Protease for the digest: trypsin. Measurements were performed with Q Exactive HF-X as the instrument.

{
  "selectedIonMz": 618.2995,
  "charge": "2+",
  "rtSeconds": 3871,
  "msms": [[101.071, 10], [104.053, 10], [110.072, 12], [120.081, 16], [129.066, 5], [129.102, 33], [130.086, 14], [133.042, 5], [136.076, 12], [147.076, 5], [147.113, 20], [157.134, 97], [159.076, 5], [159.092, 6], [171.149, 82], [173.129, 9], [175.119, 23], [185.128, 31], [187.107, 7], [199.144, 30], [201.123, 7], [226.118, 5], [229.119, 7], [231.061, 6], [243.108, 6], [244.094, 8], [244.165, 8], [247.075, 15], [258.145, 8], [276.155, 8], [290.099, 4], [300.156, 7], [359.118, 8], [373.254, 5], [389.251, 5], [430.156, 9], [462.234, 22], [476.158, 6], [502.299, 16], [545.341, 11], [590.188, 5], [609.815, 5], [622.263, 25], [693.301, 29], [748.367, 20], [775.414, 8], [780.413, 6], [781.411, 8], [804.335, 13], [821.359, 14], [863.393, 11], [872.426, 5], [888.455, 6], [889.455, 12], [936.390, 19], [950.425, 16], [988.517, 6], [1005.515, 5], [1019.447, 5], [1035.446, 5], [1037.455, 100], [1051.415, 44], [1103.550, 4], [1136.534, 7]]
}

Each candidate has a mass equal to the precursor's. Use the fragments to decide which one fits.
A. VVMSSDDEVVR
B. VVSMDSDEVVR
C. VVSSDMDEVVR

Answer C: VVSSDMDEVVR.

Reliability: 0.99
Peak identities:
immonium M	104.053
a2+	171.149
y1+	175.119
b2+	199.144
int SSD	290.099
y3+	373.254
y4+	502.299
y6+	748.367
y7+	863.393
y8+	950.425
y9-H2O+	1019.447
y9+	1037.455
y10+	1136.534